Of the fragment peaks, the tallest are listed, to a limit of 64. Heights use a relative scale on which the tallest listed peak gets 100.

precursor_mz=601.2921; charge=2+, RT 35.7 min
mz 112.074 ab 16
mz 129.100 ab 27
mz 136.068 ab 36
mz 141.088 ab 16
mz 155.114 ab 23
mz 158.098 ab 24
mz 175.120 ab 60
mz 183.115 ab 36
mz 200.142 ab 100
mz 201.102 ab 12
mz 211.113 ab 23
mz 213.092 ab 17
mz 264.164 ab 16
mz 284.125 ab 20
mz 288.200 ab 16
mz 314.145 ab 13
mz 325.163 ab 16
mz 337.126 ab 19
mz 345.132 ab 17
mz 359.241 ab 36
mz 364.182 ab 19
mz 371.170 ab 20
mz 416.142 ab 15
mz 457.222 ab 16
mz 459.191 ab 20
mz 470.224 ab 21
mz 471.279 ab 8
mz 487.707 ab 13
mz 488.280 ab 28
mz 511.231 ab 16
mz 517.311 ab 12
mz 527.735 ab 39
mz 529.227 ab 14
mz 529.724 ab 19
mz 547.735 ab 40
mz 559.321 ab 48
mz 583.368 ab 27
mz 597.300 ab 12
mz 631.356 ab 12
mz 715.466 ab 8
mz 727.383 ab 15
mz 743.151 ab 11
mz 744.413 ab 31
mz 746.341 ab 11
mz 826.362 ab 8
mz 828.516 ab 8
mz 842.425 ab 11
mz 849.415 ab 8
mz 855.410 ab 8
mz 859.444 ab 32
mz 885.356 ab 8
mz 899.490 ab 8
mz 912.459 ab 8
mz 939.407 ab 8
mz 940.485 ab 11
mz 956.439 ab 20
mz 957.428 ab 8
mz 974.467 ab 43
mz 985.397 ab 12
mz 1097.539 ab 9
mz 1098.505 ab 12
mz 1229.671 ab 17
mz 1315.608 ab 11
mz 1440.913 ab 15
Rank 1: NLDDNAAEALR (0.99)
Error: -3.2 ppm
Matched intensity: 35%
Bond coverage: 8 of 10
From protein: Chaperone protein DnaJ 2 (dnaJ2, Q8NLY8)
Stretches of unproven order: N1-L2, N5-A6
Peak assignments: 200.142: a2, 175.120: y1, 559.321: y5, 974.467: y9, 359.241: y3, 859.444: y8, 744.413: y7, 488.280: y4, 956.439: y9-H2O, 288.200: y2, 416.142: internal-DDNA, 727.383: y7-NH3, 957.428: y9-NH3

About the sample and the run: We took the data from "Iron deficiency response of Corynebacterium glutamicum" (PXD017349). Sample source (organism): Corynebacterium glutamicum ATCC 13032. Recorded for this sample: strain: ATCC 13032; genotype: wild type; material: cells; medium: glucose minimal medium; time: late exponential phase; treatment: regular iron; dose: 36 µM iron. Digested with trypsin. Acquired on TripleTOF 6600.